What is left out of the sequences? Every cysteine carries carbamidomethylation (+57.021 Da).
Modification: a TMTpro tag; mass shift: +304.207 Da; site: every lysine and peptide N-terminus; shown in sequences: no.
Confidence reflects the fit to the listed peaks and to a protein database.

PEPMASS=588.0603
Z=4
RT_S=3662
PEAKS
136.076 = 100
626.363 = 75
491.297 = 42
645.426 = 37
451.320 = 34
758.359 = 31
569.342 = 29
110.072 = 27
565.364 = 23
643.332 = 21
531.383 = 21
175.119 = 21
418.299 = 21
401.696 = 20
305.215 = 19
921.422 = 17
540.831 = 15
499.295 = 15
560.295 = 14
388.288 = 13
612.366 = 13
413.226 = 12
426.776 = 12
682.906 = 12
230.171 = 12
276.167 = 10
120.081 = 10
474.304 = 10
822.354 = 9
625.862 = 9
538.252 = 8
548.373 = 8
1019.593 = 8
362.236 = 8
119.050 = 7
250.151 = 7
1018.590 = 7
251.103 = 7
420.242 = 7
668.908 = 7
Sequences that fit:
* DKEVGNLYDM[Oxidation]FHTR - 99%
Modified residues: oxidation on M10 | Monoisotopic mass: 2348.2080 Da | Precursor error: +1.7 ppm | Intensity explained: 62% | Bonds covered: 12 of 13 | Protein match: Deoxynucleoside triphosphate triphosphohydrolase SAMHD1 (SAMHD1, Q9Y3Z3) | Measured neutral mass: 2348.212 Da | Order taken from the database: D9-M10
Explained peaks:
- 175.119: y1
- 276.167: y2
- 413.226: y3
- 560.295: y4
- 822.354: y6
- 420.242: b1
- 426.776: b2 2+
- 491.297: b3 2+
- 540.831: b4 2+
- 569.342: b5 2+
- 626.363: b6 2+
- 682.906: b7 2+
- 643.332: y5-CH4SO
- 758.359: y6-CH4SO
- 921.422: y7-CH4SO
- 110.072: Imm-H
- 120.081: Imm-F
- 136.076: Imm-Y
- 305.215: cleaved tag

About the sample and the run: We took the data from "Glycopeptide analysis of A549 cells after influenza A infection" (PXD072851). Peptides were generated by digestion with trypsin. Note that fragmentation was by HCD.